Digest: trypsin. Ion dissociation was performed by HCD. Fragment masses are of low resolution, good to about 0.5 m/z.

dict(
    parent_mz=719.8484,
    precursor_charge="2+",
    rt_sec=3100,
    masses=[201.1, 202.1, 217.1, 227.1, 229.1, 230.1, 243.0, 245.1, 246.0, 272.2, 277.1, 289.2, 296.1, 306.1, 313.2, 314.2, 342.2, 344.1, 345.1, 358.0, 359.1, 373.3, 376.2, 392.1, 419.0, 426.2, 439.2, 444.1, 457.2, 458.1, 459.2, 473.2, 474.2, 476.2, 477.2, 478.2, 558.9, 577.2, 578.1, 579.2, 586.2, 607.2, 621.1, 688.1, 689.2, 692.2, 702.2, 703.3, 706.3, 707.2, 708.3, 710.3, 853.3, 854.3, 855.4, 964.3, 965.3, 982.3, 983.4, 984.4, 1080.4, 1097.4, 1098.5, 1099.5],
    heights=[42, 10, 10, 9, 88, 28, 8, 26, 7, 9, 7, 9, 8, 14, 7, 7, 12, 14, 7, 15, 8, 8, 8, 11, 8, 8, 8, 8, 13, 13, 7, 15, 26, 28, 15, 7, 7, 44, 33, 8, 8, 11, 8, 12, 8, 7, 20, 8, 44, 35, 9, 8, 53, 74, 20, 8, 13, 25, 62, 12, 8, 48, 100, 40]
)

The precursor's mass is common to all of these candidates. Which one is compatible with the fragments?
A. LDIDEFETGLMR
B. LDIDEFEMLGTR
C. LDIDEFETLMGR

Choose A, LDIDEFETGLMR. Per candidate, the matched b and y ions number 12 for A, 9 for B and 10 for C.

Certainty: 0.99
Fragment ions:
- 201.1: a2
- 229.1: b2
- 289.2: y2-17
- 306.1: y2
- 342.2: b3
- 439.2: b4-18
- 457.2: b4
- 458.1: y4-18
- 476.2: y4
- 577.2: y5
- 586.2: b5
- 706.3: y6
- 853.3: y7
- 965.3: y8-17
- 982.3: y8
- 1080.4: y9-17
- 1097.4: y9